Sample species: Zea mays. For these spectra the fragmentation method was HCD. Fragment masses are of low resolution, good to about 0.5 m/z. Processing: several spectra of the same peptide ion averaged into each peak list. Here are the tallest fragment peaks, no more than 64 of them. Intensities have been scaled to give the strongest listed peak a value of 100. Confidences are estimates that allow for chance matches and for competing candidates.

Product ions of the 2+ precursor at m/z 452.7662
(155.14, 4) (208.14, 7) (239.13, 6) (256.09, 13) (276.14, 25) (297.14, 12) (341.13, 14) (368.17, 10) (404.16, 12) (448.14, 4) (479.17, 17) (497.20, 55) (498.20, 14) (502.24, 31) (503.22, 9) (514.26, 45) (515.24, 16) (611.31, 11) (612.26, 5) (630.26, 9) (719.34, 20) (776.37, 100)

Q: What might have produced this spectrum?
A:
- KGSLQPFK (confidence 0.99)

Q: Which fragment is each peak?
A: [(719.34, "y6"), (776.37, "y7"), (514.26, "b5"), (611.31, "b6"), (276.14, "y2-H2O"), (502.24, "y4-NH3"), (256.09, "b3-NH3"), (368.17, "b4-H2O"), (497.20, "b5-NH3"), (498.20, "b5-NH3 M+1"), (503.22, "y4-NH3 M+1"), (515.24, "b5 M+1"), (612.26, "b6 M+1")]

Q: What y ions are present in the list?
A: y6 and y7.

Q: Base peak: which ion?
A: m/z 776.37 is identified as y7, representing the last 7 residues (GSLQPFK), charge 1+.